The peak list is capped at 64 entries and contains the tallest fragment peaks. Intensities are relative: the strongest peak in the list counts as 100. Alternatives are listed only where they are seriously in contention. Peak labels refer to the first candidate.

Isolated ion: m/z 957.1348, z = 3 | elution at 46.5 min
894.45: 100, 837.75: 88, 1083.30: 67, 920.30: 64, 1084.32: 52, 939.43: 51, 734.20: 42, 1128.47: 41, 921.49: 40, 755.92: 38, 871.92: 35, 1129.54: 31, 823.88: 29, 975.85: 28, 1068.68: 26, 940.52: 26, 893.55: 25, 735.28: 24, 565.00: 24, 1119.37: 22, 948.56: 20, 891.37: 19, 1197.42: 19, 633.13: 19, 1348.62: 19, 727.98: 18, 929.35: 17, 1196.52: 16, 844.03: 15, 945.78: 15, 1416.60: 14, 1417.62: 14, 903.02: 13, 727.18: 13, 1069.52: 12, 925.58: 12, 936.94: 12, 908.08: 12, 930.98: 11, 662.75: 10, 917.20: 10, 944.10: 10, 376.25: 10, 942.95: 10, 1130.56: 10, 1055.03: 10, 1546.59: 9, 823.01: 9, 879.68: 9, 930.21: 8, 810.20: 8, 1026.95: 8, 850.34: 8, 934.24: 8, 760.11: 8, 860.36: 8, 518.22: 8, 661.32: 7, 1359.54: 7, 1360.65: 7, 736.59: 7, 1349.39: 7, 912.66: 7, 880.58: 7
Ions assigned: y4 518.22, y5 +D 633.13, y6 +T 734.20, y7 +W 920.30, y8 +Y 1083.30, y9 +I 1196.52, y10 +Y 1359.54, y11 +G 1416.60, y13 2+ +VE 823.01, y15 2+ +DP 929.35, b6 850.34, b8 +YD 1128.47, b8 2+ 565.00, b10 2+ +PV 662.75, b11 2+ +E 727.18, b12 2+ +G 755.92, b13 2+ +Y 837.75, b14 2+ +I 894.45, b15 2+ +Y 975.85, b16 2+ +W 1068.68, b17 2+ +T 1119.37, y7 M+1 921.49, y8 M+1 1084.32, b8 M+1 1129.54, y10 M+1 1360.65, y11 M+1 1417.62
Sequences that fit:
1) [TMT6plex]-HAIAIDYDPVEGYIYWTDDEVR | 0.99
Formula: C129[13C]4H190N29[15N]O41 | Calculated monoisotopic mass: 2868.3809 Da | Explained intensity: 59% | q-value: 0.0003 | From protein: Low-density lipoprotein receptor-related protein 6 (LRP6, O75581) | Protein positions: 361-382 | Taxon: Homo sapiens | Measured neutral mass: 2868.383 Da

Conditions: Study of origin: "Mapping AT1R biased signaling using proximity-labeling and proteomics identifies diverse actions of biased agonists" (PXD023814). The sample is from Homo sapiens. Sample details: material: cells (streptavidin-enriched proximity-labeled proteins); genotype: doxycycline-inducible AT1R-APEX overexpression; extract: biotin-streptavidin enrichment; method: TMT multiplexed labeling, Orbitrap. For digestion, trypsin was used. Fragmentation mode: CID. Expect fragment mass errors of up to 0.5 m/z.